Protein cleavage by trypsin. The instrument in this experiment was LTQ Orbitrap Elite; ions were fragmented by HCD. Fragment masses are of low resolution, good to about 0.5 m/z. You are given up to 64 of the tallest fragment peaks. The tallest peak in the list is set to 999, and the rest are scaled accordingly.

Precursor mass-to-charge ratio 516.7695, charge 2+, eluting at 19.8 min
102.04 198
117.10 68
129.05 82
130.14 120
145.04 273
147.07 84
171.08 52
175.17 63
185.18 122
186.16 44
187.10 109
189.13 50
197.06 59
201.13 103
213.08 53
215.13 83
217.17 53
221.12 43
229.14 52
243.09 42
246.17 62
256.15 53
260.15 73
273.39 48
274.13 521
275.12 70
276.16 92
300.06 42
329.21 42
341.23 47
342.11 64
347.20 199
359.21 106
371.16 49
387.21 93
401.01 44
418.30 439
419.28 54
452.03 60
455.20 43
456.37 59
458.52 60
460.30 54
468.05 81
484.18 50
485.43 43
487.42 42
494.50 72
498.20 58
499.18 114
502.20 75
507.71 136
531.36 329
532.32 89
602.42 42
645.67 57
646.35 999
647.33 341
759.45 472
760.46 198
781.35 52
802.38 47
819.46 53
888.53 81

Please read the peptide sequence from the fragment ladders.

A neutral mass of 1031.524 Da follows from the precursor at m/z 516.7695 with charge 2+.

With water plus a proton (19.018) as the starting point, the y ladder from the C-terminus reads:
y1 175.17: +156.15 = R
y2 276.16: +100.99 = T
y3 347.20: +71.04 = A
y4 418.30: +71.10 = A
y5 531.36: +113.06 = L/I
y6 646.35: +114.99 = D
y7 759.45: +113.10 = L/I
y8 888.53: +129.08 = E
Gap from the last y ion to MH+: 144.00 = a gap that may be G + S (this step gives no order)

Beginning at a proton (1.007), read the b ions from the N-terminus:
b2 145.04: +144.03 = a gap that may be G + S (this step gives no order)
b3 274.13: +129.09 = E
b4 387.21: +113.08 = L/I
b5 502.20: +114.99 = D

Together the steps give {144.03}ELDLAATR, with each open stretch written as its mass. L is written for L/I.

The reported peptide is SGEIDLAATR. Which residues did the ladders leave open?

144.03: SG, 144.053 by calculation
Whole peptide: calculated 1031.525 Da, measured 1031.524.

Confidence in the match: almost certain
What each peak is: 117.10 [a2] | 145.04 [b2] | 175.17 [y1] | 246.17 [a3] | 256.15 [b3-H2O] | 274.13 [b3] | 276.16 [y2] | 329.21 [y3-H2O] | 347.20 [y3] | 359.21 [a4] | 387.21 [b4] | 418.30 [y4] | 419.28 [y4 M+1] | 484.18 [b5-H2O] | 502.20 [b5] | 507.71 [p-H2O 2+] | 531.36 [y5] | 532.32 [y5 M+1] | 646.35 [y6] | 647.33 [y6 M+1] | 759.45 [y7] | 760.46 [y7 M+1] | 888.53 [y8]